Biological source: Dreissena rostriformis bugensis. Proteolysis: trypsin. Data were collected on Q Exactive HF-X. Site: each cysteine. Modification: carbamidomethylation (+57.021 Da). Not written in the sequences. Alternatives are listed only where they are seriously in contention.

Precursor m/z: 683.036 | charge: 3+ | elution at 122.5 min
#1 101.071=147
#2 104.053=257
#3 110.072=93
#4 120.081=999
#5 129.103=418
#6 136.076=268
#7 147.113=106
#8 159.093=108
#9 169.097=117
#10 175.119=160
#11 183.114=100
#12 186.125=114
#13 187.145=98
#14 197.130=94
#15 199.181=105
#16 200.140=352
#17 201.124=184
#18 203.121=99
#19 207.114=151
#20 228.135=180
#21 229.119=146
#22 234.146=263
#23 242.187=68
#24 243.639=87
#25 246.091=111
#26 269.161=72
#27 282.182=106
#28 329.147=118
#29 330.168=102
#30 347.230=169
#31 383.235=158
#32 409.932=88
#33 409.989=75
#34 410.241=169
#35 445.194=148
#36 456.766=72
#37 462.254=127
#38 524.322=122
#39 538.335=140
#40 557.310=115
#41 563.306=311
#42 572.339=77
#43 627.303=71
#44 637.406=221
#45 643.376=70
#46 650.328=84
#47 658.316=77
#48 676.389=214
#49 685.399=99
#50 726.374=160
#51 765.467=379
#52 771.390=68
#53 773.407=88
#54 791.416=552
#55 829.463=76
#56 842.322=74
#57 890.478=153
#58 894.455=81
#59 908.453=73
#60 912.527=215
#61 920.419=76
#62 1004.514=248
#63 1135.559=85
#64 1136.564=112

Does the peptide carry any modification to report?
None.

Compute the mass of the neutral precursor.
The m/z less the proton mass (1.00728), all multiplied by 3, is 2046.086 Da.

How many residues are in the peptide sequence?
It contains 18 residues.

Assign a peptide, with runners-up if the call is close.
  NLKPALQFMNVDITDISK (prob. 0.99)

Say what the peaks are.
- Imm-Q, 101.071
- Imm-M, 104.053
- Imm-F, 120.081
- y1-H2O, 129.103
- y1, 147.113
- internal PA, 169.097
- internal IS-H2O, 183.114
- a2, 200.140
- internal IS, 201.124
- b2, 228.135
- internal DI, 229.119
- y2, 234.146
- internal LK, 242.187
- internal MN, 246.091
- internal PAL, 282.182
- internal NVD, 329.147
- internal DIT, 330.168
- y3, 347.230
- b7++, 383.235
- internal PALQ, 410.241
- internal DITD, 445.194
- b8++, 456.766
- y4, 462.254
- b5, 524.322
- internal PALQF, 557.310
- y5, 563.306
- b6, 637.406
- y6, 676.389
- b7, 765.467
- y7-H2O, 773.407
- y7, 791.416
- y8, 890.478
- b8, 912.527
- y9, 1004.514
- y10, 1135.559
- y10 iso1, 1136.564